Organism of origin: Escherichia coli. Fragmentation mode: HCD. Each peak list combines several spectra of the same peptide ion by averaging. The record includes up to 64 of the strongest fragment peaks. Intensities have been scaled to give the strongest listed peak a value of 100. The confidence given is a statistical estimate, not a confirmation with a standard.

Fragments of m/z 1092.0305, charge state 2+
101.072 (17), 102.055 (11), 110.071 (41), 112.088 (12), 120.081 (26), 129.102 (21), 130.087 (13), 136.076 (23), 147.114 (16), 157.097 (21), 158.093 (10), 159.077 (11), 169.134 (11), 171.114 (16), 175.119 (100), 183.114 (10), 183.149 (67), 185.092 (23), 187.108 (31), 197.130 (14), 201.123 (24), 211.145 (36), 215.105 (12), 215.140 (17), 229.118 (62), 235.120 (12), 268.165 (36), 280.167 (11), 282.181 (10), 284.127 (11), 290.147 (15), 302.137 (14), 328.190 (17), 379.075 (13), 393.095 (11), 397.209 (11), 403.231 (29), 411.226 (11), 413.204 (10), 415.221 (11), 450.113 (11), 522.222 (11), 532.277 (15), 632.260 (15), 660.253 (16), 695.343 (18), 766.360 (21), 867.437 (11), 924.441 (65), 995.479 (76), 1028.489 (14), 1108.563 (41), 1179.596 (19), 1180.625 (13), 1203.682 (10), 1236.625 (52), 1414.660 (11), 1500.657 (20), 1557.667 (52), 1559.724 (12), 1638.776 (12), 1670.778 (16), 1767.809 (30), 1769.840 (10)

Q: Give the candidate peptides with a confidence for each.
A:
* LDVSPLGC[Hex]GALAGTAYEIDR [99%]

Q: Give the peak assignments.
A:
y1: 175.119
y9: 995.479
int(PL-CO): 183.149
y8: 924.441
b2: 229.118
y12: 1236.625
y10: 1108.563
int(PLG): 268.165
int(PL): 211.145
int(VS): 187.108
y3: 403.231
a2: 201.123
Y immonium: 136.076
int(SP): 185.092
int(SP-CO): 157.097
y11: 1179.596
y5: 695.343
b3: 328.190
int(LG): 171.114
y4: 532.277
y2: 290.147
int(DVS): 302.137
int(DV): 215.105
R-NH3 immonium: 112.088
int(DVS-H2O): 284.127
b4-H2O: 397.209
y7: 867.437
int(GT): 159.077
E immonium: 102.055
b4: 415.221
y1-NH3: 158.093

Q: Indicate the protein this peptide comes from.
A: Argininosuccinate lyase (argH, P11447), residues 190 to 209.